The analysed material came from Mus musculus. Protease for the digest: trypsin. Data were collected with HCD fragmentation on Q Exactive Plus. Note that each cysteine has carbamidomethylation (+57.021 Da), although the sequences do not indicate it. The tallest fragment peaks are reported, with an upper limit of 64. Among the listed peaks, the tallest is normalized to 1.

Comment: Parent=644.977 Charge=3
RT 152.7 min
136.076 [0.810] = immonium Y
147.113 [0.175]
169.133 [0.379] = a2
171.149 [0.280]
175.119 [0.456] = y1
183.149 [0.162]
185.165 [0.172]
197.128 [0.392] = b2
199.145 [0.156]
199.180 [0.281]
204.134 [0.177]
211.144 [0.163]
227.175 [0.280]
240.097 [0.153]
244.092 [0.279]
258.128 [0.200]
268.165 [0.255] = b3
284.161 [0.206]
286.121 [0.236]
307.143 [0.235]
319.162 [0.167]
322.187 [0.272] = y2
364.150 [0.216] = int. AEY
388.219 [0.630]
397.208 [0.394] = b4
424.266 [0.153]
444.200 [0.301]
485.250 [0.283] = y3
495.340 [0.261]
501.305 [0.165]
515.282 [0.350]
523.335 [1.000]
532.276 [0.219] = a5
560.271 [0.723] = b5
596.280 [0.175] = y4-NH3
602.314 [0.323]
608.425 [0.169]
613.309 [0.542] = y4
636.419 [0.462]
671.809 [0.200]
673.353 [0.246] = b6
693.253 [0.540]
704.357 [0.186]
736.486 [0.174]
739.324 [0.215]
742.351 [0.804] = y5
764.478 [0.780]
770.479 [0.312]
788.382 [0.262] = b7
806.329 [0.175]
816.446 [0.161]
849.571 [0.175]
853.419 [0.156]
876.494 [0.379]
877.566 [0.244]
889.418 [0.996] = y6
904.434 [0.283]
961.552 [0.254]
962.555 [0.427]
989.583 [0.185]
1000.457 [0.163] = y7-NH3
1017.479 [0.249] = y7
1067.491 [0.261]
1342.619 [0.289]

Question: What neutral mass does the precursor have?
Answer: 1931.909 Da = 3 × (m/z − 1.00728).

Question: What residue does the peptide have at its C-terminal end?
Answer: Arginine [R].

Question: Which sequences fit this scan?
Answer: PVAEYIDQQFEQYFR
ID confidence: 0.99